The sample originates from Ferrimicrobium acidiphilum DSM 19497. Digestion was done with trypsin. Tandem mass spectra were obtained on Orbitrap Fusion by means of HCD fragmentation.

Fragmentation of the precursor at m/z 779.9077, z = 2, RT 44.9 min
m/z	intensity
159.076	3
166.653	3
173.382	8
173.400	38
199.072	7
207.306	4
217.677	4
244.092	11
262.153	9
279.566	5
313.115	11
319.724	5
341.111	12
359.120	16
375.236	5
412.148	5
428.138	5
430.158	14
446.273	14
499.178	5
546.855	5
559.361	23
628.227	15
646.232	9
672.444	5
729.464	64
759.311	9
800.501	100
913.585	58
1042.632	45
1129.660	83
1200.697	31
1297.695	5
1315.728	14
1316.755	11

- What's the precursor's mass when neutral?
  That works out to 1557.801 Da: (m/z − 1.00728) × 2.

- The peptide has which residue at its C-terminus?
  R, that is, arginine.

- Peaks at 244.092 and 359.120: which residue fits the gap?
  Spacing 115.028 -> aspartate (D), residue mass 115.027.

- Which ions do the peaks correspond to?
  262.15: y2+, 375.24: y3+, 446.27: y4+, 559.36: y5+, 672.44: y6+, 729.46: y7+, 800.50: y8+, 913.59: y9+, 1042.63: y10+, 1129.66: y11+, 1200.70: y12+, 1315.73: y13+, 244.09: b3+, 359.12: b4+, 430.16: b5+, 646.23: b7+, 759.31: b8+, 341.11: b4-H2O+, 412.15: b5-H2O+, 499.18: b6-H2O+, 628.23: b7-H2O+, 159.08: AS internal

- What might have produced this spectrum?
  * N[+0.9840]GADASEIAGLLALSR (99%)

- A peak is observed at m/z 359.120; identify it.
  It is b4+ at m/z 359.120: the first 4 residues (NGAD), charge 1+.